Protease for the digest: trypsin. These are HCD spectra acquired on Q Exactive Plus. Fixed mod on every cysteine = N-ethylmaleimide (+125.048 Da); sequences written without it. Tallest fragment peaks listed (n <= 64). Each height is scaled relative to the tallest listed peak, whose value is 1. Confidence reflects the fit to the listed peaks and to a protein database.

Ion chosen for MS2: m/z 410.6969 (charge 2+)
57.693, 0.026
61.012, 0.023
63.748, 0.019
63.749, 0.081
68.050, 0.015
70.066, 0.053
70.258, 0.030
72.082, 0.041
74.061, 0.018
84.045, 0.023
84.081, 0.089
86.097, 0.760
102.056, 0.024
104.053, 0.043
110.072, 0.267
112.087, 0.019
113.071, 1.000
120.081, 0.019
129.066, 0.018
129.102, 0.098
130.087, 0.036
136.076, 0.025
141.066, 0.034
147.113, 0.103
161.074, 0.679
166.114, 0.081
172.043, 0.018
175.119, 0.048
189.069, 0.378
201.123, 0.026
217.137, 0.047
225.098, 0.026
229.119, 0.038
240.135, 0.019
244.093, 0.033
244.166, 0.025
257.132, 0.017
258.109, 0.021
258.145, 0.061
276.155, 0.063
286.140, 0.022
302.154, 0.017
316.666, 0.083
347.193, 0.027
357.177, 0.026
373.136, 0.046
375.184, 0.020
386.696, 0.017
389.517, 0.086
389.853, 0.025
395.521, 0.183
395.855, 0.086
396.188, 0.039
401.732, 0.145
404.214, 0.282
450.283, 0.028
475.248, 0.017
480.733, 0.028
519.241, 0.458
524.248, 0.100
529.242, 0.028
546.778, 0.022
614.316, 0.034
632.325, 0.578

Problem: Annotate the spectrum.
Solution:
84.045  imm E-H2O
84.081  imm K-NH3
86.097  imm L/I
102.056  imm E
104.053  imm M
129.066  internal GA
129.102  y1-H2O+
130.087  y1-NH3+
147.113  y1+
161.074  a2+
189.069  b2+
201.123  internal ID-CO
229.119  internal ID
244.093  internal DGA
258.109  internal GAE
258.145  y2-H2O+
276.155  y2+
286.140  internal IDG
302.154  b3+
316.666  y6++
347.193  y3+
357.177  internal IDGA
373.136  internal DGAE
404.214  y4+
519.241  y5+
614.316  y6-H2O+
632.325  y6+

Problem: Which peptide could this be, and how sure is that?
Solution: GMIDGAEK
Estimated probability: 99%
Alternatives: -

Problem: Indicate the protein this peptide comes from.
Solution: Hypoxia up-regulated protein 1 (Grp170, O46067), residues 765 to 772 (other genes whose proteins hold it: 1).

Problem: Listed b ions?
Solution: b2 and b3.